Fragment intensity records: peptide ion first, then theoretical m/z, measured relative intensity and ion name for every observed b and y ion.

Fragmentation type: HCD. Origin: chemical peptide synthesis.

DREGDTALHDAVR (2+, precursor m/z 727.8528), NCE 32
175.12 28 y1
272.14 6 b2
274.19 2 y2
345.22 54 y3
401.18 2 b3
458.20 7 b4
460.25 6 y4
498.23 5 b9^2
555.74 16 b10^2
573.23 47 b5
591.26 19 b11^2
592.29 2 y11^2
597.31 8 y5
640.80 6 b12^2
670.34 100 y12^2
710.39 5 y6
745.31 3 b7
781.43 6 y7
858.40 7 b8
882.48 41 y8
995.45 6 b9
1054.53 7 y10
1110.48 31 b10
1181.52 2 b11
1183.57 8 y11
1280.59 6 b12

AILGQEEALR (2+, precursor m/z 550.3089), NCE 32
175.12 7 y1
185.13 41 b2
288.20 4 y2
298.21 4 b3
359.24 8 y3
373.20 4 y6^2
458.25 8 y8^2
488.28 13 y4
617.33 21 y5
745.38 13 y6
802.41 100 y7
915.49 82 y8

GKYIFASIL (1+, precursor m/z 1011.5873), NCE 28
186.12 16 b2
245.19 3 y2
349.19 22 b3
403.26 2 y4
462.27 48 b4
550.32 9 y5
609.34 43 b5
663.41 4 y6
680.38 85 b6
767.41 74 b7
826.47 2 y7
880.49 100 b8

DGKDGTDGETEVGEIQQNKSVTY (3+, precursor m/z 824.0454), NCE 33
173.06 2 b2
182.08 80 y1
283.13 100 y2
301.15 8 b3
416.18 15 b4
438.17 3 b9^2
473.20 5 b5
484.25 3 y8^2
488.70 5 b10^2
553.22 7 b11^2
574.25 11 b6
597.32 7 y5
631.26 3 b13^2
689.27 18 b7
695.78 3 b14^2
711.37 8 y6
746.30 5 b8
839.43 7 y7
875.34 15 b9
967.48 7 y8
976.39 8 b10
1027.98 2 y19^2
1044.97 4 b20^2
1080.57 4 y9
1105.43 17 b11
1204.50 7 b12
1266.63 3 y11
1390.56 6 b14

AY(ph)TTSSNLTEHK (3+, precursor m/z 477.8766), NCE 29
147.11 11 y1
257.63 5 y4^2
284.17 40 y2
314.18 9 y5^2
315.07 51 b2
371.20 6 y6^2
413.21 15 y3
414.71 6 y7^2
416.12 32 b3
458.23 9 y8^2
508.75 12 y9^2
514.26 100 y4
517.17 24 b4
559.28 14 y10^2
604.20 7 b5
627.35 48 y5
680.79 8 y11^2
691.23 4 b6
741.39 22 y6
805.28 11 b7
828.42 13 y7
915.45 19 y8
1016.50 4 y9

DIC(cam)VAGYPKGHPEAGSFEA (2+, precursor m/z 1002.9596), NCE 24
229.12 8 b2
389.15 60 b3
488.22 29 b4
559.25 20 b5
581.26 13 y6
616.28 24 b6
712.84 14 b13^2
748.35 22 b14^2
759.35 10 y15^2
776.86 16 b15^2
779.34 34 b7
807.35 82 y8
808.89 8 y16^2
820.38 31 b16^2
888.90 40 y17^2
893.91 32 b17^2
945.45 22 y18^2
958.44 100 b18^2
1001.43 14 y10
1198.57 42 b11
1226.58 63 y12
1424.66 7 b13
1446.66 12 y14
1517.70 11 y15